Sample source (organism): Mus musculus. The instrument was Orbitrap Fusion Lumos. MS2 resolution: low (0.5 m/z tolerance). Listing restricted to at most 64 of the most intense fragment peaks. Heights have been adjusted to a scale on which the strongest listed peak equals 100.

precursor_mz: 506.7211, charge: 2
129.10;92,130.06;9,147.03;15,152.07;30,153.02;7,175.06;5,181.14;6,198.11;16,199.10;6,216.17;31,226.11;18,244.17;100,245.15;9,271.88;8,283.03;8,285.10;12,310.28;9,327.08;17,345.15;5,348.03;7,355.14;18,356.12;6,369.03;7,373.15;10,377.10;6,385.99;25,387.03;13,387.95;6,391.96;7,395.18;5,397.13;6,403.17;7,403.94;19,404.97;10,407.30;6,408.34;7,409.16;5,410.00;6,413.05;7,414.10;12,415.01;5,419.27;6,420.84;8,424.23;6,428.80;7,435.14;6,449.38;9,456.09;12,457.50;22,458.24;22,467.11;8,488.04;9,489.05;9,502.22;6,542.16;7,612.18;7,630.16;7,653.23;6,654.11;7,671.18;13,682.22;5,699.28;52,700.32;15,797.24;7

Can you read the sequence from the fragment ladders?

With m/z 506.7211 and charge 2+, the precursor has a neutral mass of 1011.428 Da.

Reading the y ions from the C-terminus, with water plus a proton (19.018) as the start:
y1 147.03: +128.01 = K/Q
y2 244.17: +97.14 = P
y3 373.15: +128.98 = E
y4 502.22: +129.07 = E
y5 630.16: +127.94 = K/Q
y? 797.24: +167.08 = residues left unassigned
From the final y ion to the whole peptide (MH+): 215.19 = a gap consistent with K/Q + S, or N + T

That gives <215.19><167.08>(K/Q)EEP(K/Q); these steps do not settle the rest.

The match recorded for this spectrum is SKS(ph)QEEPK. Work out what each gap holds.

SK weighs 215.127, for the gap of 215.19.
S(ph) weighs 166.998, for the gap of 167.08.
The whole peptide comes to 1011.427 Da, against 1011.428 measured.

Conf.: firm, 99%
Fragment annotation:
y2+: 244.17
y1-H2O+: 129.10
y6-H3PO4+: 699.28
b2+: 216.17
a3+ or y3-H2O+: 355.14
y2-H2O+: 226.11
b2-H2O+: 198.11
y6-H3PO4+ isotope: 700.32
y1+: 147.03
b6-H3PO4+: 671.18
b3-H3PO4+: 285.10
y3+: 373.15
b5-H3PO4++: 271.88
y6+: 797.24
b5-H3PO4+: 542.16
y5+: 630.16
b4-H3PO4+: 413.05
y4+: 502.22